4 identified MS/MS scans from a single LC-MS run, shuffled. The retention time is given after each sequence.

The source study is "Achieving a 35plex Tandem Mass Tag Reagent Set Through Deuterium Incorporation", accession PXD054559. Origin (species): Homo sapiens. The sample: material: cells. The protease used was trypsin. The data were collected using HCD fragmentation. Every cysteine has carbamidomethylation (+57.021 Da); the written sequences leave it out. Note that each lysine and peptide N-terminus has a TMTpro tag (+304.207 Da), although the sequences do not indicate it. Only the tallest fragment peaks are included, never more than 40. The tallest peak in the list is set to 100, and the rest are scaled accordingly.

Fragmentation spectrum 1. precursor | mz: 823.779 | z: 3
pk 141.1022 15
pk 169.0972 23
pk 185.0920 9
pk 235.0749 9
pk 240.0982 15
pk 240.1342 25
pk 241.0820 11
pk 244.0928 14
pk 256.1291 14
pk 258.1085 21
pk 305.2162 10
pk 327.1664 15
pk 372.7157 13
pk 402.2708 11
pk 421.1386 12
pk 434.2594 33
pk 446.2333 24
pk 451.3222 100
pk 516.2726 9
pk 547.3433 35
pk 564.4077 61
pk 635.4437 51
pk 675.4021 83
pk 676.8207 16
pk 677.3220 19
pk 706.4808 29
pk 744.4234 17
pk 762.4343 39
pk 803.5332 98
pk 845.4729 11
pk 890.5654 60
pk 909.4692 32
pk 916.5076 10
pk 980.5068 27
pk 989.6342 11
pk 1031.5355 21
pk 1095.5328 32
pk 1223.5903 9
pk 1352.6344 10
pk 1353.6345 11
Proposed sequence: ELQSM(ox)ADQEQVSPAAIK, probability 0.99
Peak identities:
ion	m/z
internal PA-CO	141.1022
internal PA	169.0972
internal SP	185.0920
internal SM(ox)	235.0749
internal QE-H2O	240.0982
internal PAA	240.1342
internal DQ	244.0928
internal SPA	256.1291
internal QE	258.1085
intact tag	305.2162
internal SPAA	327.1664
y_5^2	402.2708
internal SM(ox)AD	421.1386
b_1	434.2594
y_1	451.3222
b_2	547.3433
y_2	564.4077
y_3	635.4437
b_3	675.4021
y_4	706.4808
b_4-H2O	744.4234
b_4	762.4343
y_5	803.5332
b_5-CH4SO	845.4729
y_6	890.5654
b_5	909.4692
b_6-CH4SO	916.5076
b_6	980.5068
y_7	989.6342
b_7-CH4SO	1031.5355
b_7	1095.5328
b_8	1223.5903
b_9	1352.6344
b_9 13C	1353.6345
RT: 44.6 min

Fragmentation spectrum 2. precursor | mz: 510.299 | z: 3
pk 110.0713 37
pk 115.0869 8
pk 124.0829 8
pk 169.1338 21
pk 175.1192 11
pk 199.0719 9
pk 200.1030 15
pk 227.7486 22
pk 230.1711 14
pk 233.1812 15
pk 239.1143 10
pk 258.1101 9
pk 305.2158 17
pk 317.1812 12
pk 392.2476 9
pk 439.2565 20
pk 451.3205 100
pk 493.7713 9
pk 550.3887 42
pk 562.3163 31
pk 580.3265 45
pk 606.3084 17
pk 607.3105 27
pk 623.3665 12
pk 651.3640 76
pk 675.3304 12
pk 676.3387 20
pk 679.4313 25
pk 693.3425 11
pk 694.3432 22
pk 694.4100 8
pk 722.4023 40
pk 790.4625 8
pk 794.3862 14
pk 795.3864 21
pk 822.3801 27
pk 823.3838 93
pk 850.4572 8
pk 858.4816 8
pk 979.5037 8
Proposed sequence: SSTAAQEVK, probability 0.99
Peak identities:
ion	m/z
internal AQ	200.1030
internal QE	258.1101
intact tag	305.2158
b_1	392.2476
y_1	451.3205
y_2	550.3887
b_3-H2O	562.3163
b_3	580.3265
a_4	623.3665
b_4	651.3640
y_3	679.4313
a_5	694.4100
b_5	722.4023
y_4-NH3	790.4625
b_6	850.4572
b_7	979.5037
RT: 16.1 min

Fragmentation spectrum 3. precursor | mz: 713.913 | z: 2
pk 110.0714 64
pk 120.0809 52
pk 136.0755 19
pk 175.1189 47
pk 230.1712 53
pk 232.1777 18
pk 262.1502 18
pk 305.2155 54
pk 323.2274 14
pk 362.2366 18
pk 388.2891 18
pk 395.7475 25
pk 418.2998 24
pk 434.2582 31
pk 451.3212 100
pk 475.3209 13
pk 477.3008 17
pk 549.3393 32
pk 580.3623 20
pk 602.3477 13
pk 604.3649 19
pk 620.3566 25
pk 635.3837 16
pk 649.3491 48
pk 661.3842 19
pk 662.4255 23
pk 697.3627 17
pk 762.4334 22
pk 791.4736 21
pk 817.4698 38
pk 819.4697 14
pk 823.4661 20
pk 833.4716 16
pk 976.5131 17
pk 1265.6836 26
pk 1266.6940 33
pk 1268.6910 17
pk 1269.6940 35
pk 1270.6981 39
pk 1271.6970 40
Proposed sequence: GLEGWEK, probability 0.99
Peak identities:
ion	m/z
intact tag	305.2155
b_1	362.2366
y_1	451.3212
b_2	475.3209
y_2	580.3623
b_3	604.3649
b_4	661.3842
y_4	823.4661
b_6	976.5131
RT: 44.8 min

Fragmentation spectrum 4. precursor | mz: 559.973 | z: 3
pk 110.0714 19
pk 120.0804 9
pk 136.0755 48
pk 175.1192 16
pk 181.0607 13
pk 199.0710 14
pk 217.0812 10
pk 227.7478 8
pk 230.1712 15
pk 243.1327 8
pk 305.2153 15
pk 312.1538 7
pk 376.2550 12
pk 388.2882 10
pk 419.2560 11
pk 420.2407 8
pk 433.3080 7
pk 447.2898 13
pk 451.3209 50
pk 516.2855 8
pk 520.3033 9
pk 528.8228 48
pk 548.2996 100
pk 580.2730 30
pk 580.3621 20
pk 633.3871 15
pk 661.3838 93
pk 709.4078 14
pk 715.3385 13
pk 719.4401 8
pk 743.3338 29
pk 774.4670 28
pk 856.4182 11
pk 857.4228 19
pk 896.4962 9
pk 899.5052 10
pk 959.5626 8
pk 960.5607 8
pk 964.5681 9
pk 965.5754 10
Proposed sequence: DCYLLEEK, probability 0.99
Peak identities:
ion	m/z
immonium Y	136.0755
intact tag	305.2153
b_1	420.2407
y_1-H2O	433.3080
y_1	451.3209
b_2	580.2730
y_2	580.3621
y_3	709.4078
a_3	715.3385
b_3	743.3338
b_4	856.4182
RT: 48.5 min